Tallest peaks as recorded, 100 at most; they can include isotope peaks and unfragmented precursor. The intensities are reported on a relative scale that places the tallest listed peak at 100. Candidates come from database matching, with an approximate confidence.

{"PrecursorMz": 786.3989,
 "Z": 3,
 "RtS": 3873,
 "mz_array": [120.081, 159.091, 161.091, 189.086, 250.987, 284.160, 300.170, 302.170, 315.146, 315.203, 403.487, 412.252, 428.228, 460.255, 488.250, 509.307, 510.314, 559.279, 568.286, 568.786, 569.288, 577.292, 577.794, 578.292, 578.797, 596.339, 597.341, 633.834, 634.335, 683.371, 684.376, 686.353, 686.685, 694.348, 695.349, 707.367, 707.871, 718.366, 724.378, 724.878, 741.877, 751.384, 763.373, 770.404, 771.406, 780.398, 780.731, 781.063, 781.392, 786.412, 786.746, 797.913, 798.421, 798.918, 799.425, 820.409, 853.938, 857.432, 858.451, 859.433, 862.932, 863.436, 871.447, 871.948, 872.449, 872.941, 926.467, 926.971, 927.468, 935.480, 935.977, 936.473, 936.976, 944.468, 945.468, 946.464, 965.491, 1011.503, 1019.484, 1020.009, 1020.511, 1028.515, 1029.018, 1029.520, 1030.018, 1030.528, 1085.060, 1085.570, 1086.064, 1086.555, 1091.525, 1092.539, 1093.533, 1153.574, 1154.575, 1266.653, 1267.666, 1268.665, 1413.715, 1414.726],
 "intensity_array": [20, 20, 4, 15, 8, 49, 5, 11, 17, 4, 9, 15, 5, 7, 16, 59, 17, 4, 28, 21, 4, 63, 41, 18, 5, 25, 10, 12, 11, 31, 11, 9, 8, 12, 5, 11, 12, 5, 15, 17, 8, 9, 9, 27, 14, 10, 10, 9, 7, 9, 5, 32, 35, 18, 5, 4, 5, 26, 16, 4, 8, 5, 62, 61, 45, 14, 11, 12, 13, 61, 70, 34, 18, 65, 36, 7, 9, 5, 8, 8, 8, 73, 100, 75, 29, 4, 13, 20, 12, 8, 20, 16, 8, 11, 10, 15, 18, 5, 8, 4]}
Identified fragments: {"315.203": "y3", "412.252": "y4", "509.307": "y5", "596.339": "y6", "683.371": "y7", "770.404": "y8", "857.432": "y9", "944.468": "y10", "1091.525": "y11", "724.378": "y14(2+)", "797.913": "y15(2+)", "871.447": "y16(2+)", "935.480": "y17(2+)", "1028.515": "y18(2+)", "1085.060": "y19(2+)", "189.086": "b2", "302.170": "b3", "488.250": "b4", "763.373": "b6", "1153.574": "b9", "577.292": "b9(2+)", "1266.653": "b10", "633.834": "b10(2+)", "1413.715": "b11", "707.367": "b11(2+)", "862.932": "y16-NH3(2+)", "1020.009": "y18-NH3(2+)", "284.160": "b3-H2O", "568.286": "b9-H2O(2+)", "741.877": "b12-H2O(2+)", "161.091": "a2", "460.255": "a4", "780.398": "precursor-H2O(3+)", "300.170": "internal IW", "315.146": "internal WQ", "428.228": "internal IWQ", "120.081": "immonium F", "159.091": "immonium W", "510.314": "y5 M+1", "568.786": "b9-H2O(2+) M+1", "569.288": "b9-H2O(2+) M+2", "577.794": "b9(2+) M+1", "578.292": "b9(2+) M+2", "578.797": "b9(2+) M+3", "597.341": "y6 M+1", "634.335": "b10(2+) M+1", "684.376": "y7 M+1", "707.871": "b11(2+) M+1", "724.878": "y14(2+) M+1", "771.406": "y8 M+1", "780.731": "precursor-H2O(3+) M+1", "781.063": "precursor-H2O(3+) M+2", "781.392": "precursor-H2O(3+) M+3", "798.421": "y15(2+) M+1", "798.918": "y15(2+) M+2", "799.425": "y15(2+) M+3", "863.436": "y16-NH3(2+) M+1", "871.948": "y16(2+) M+1", "872.449": "y16(2+) M+2", "935.977": "y17(2+) M+1", "936.473": "y17(2+) M+2", "936.976": "y17(2+) M+3", "945.468": "y10 M+1", "946.464": "y10 M+2", "1020.511": "y18-NH3(2+) M+1", "1029.018": "y18(2+) M+1", "1029.520": "y18(2+) M+2", "1030.018": "y18(2+) M+3", "1085.570": "y19(2+) M+1", "1086.064": "y19(2+) M+2", "1154.575": "b9 M+1", "1267.666": "b10 M+1", "1268.665": "b10 M+2", "1414.726": "b11 M+1"}
Proposed peptide: STIWQFFSRLFSSSSSPPPAK
Conf.: very strong
Mods: none
Calculated mass: 2356.1852 Da
Bond coverage: 16 of 20
Neutral mass: 2356.175 Da

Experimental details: Organism of origin: Homo sapiens. Enzymatic digestion was performed using trypsin. Fragmentation by HCD.